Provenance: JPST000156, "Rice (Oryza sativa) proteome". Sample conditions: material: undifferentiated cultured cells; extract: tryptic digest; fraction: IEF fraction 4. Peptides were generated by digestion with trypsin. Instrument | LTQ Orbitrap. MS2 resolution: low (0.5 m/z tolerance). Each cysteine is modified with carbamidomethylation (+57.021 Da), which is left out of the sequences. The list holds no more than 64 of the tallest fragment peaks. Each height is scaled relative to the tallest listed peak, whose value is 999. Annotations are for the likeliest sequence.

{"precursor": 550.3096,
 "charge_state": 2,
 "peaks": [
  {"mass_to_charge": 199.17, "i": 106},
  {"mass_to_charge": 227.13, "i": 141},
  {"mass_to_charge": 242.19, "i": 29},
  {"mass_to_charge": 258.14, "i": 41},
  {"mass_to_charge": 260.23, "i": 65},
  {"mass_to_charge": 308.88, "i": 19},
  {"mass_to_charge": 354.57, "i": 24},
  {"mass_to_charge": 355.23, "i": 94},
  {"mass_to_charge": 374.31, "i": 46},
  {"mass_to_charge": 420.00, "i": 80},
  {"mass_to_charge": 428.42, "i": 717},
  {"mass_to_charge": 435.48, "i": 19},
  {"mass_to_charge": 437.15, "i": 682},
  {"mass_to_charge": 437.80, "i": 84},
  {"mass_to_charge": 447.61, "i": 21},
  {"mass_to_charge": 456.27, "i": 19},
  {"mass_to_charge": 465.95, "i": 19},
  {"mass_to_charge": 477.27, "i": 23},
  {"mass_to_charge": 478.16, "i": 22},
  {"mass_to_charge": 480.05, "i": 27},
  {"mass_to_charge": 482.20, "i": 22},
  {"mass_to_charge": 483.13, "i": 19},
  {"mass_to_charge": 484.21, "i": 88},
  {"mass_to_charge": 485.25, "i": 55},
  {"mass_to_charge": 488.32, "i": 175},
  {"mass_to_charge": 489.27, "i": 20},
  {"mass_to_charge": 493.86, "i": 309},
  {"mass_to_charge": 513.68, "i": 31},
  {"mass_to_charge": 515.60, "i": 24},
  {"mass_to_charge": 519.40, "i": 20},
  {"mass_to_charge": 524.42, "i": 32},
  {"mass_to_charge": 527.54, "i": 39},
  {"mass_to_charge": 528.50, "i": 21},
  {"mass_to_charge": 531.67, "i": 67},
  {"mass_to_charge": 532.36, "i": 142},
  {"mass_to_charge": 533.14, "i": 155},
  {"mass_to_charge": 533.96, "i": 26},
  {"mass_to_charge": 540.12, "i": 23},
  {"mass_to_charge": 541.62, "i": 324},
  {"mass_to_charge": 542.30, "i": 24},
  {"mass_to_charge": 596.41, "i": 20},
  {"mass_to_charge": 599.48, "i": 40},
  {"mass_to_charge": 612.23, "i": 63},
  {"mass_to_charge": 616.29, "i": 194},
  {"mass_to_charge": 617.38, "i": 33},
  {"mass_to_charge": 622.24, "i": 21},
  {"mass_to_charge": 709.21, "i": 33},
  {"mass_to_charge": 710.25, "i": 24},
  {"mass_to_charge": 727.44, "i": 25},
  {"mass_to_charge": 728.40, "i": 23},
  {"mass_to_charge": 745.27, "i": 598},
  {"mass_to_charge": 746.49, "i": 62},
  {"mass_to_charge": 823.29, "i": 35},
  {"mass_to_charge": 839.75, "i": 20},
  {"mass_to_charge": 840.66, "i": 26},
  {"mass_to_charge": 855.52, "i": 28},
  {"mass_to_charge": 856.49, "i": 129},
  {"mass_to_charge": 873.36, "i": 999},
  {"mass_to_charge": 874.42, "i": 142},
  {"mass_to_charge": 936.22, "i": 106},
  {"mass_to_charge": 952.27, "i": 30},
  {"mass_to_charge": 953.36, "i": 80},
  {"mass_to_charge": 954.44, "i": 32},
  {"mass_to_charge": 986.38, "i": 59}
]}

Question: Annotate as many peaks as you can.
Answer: 260.23 [y2 +LK], 374.31 [y3 +N], 488.32 [y4 +N], 616.29 [y5 +Q], 745.27 [y6 +E], 873.36 [y7 +Q], 437.15 [y7²⁺], 986.38 [y8 +L], 493.86 [y8²⁺], 227.13 [b2 +IL], 355.23 [b3 +Q], 484.21 [b4 +E], 612.23 [b5 +Q], 953.36 [b8 +NNL], 242.19 [y2-H2O], 727.44 [y6-H2O], 856.49 [y7-NH3], 428.42 [y7-H2O²⁺], 709.21 [b6-NH3], 823.29 [b7-NH3], 936.22 [b8-NH3], 199.17 [a2], 541.62 [precursor-H2O²⁺], 489.27 [y4 iso1], 617.38 [y5 iso1], 874.42 [y7 iso1], 954.44 [b8 iso1]

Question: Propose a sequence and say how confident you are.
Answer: ILQEQNNLK
Estimated probability: 99%

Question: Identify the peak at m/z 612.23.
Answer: At m/z 612.23 the ion is b5, which denotes the first 5 residues (ILQEQ), charge 1+.